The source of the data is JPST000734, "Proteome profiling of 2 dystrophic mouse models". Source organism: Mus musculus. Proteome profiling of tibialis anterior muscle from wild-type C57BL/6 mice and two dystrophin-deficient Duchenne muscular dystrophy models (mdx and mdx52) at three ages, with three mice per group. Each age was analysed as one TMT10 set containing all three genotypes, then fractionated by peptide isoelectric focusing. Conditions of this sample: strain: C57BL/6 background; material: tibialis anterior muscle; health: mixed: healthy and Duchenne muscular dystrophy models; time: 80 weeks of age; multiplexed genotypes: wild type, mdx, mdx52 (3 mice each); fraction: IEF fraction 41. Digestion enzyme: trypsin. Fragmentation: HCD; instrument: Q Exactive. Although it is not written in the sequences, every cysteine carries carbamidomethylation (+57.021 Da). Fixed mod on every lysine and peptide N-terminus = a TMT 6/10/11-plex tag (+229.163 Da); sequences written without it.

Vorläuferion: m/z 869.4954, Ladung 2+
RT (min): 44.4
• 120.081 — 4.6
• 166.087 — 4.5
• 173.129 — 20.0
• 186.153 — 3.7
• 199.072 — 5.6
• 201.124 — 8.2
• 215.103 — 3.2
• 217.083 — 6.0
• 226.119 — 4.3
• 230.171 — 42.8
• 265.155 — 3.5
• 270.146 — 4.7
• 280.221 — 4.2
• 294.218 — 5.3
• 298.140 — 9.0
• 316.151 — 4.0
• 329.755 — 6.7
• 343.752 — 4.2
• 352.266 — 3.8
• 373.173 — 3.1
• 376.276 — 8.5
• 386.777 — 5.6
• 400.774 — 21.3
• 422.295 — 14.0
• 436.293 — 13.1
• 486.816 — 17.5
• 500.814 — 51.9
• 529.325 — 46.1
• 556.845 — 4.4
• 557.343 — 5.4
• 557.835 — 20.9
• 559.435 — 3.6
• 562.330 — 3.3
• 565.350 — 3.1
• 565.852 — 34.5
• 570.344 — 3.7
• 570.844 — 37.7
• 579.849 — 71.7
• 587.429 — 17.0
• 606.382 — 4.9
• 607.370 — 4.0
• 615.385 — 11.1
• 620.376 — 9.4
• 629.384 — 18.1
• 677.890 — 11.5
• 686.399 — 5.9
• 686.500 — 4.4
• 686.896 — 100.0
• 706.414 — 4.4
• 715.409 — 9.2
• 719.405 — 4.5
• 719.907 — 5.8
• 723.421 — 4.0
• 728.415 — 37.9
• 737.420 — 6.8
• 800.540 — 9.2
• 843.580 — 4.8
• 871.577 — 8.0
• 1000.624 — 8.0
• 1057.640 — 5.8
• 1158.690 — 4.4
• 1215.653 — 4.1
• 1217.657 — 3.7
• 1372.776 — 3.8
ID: KVNAEGTVDTVF [99%]
Mods: only the fixed ones
Mass error: +2.8 ppm
Backbone bonds with an ion: 11 of 11
From protein: Adenylate kinase isoenzyme 1 (Ak1, Q9R0Y5)
Precursor neutral mass: 1736.976 Da
Ion assignments: {"b9(2+)": 686.896, "b7(2+)": 579.849, "b6(2+)": 529.325, "tag ion": 230.171, "b10-H2O(2+)": 728.415, "b7-H2O(2+)": 570.844, "int(TV-CO)": 173.129, "b8(2+)": 629.384, "b1": 587.429, "b9-H2O(2+)": 677.890, "b8-H2O(2+)": 620.376, "b3": 800.540, "int(TVD-H2O)": 298.140, "int(TV)": 201.124, "b5": 1000.624, "b4": 871.577, "b10(2+)": 737.420, "int(DT)": 217.083, "b6": 1057.640, "int(DT-H2O)": 199.072, "a4": 843.580, "immonium F": 120.081, "y1": 166.087, "b2": 686.500, "b7": 1158.690, "int(TVD)": 316.151, "b9": 1372.776, "a1": 559.435, "y2": 265.155, "int(VD)": 215.103, "int(GTVD)": 373.173}